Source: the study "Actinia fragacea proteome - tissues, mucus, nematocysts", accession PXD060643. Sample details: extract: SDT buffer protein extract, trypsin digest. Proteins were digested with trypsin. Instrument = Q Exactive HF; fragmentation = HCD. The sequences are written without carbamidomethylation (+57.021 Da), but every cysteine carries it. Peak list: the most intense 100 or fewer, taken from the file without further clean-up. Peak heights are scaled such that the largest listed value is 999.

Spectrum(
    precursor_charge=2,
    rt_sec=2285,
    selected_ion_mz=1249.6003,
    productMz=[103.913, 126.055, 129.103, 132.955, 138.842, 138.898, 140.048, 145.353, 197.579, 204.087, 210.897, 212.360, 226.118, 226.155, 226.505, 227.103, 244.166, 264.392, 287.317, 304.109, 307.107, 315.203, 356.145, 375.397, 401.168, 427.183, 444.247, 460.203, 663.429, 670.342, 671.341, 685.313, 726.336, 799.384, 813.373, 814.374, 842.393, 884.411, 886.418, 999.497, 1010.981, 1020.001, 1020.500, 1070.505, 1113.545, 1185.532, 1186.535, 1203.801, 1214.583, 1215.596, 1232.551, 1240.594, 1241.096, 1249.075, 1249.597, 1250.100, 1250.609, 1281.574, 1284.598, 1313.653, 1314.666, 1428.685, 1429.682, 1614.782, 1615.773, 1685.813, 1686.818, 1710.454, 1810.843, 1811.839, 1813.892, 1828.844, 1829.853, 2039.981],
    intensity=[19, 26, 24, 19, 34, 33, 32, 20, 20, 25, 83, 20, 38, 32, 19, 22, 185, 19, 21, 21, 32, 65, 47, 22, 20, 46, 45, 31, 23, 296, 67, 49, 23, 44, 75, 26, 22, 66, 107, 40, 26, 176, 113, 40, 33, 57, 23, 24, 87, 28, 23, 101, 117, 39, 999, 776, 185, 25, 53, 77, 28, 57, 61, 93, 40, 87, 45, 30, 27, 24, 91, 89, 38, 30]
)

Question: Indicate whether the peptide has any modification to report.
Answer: Nope.

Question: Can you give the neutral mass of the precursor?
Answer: 2497.186 Da, obtained as 2 × (m/z − 1.00728).

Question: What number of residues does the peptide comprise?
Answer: Residue count: 24.

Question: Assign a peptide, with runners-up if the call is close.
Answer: SKDEPQGAASVDVTNLSEPEEAPK 99%

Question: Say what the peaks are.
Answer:
- y2+, 244.166
- y3+, 315.203
- y4+, 444.247
- y6+, 670.342
- y7+, 799.384
- y8+, 886.418
- y9+, 999.497
- y10+, 1113.545
- y11+, 1214.583
- y12+, 1313.653
- y13+, 1428.685
- y15+, 1614.782
- y16+, 1685.813
- y18+, 1813.892
- y20++, 1020.001
- b4+, 460.203
- b6+, 685.313
- b8+, 813.373
- b9+, 884.411
- b11+, 1070.505
- b12+, 1185.532
- b13+, 1284.598
- b18+, 1828.844
- y1-H2O+, 129.103
- y2-H2O+, 226.155
- y20-H2O++, 1010.981
- b18-H2O+, 1810.843
- parent-H2O++, 1240.594
- parent++, 1249.597
- internal PQ, 226.118
- internal EP, 227.103
- internal EPE, 356.145
- internal PEEA, 427.183
- y6+ iso1, 671.341
- b8+ iso1, 814.374
- y20++ iso1, 1020.500
- b12+ iso1, 1186.535
- y11+ iso1, 1215.596
- parent-H2O++ iso1, 1241.096
- parent++ iso1, 1250.100
- parent++ iso2, 1250.609
- y12+ iso1, 1314.666
- y13+ iso1, 1429.682
- y15+ iso1, 1615.773
- y16+ iso1, 1686.818
- b18-H2O+ iso1, 1811.839
- b18+ iso1, 1829.853

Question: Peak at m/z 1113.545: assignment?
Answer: Identity of m/z 1113.545: y10+ - the last 10 residues (NLSEPEEAPK), charge 1+.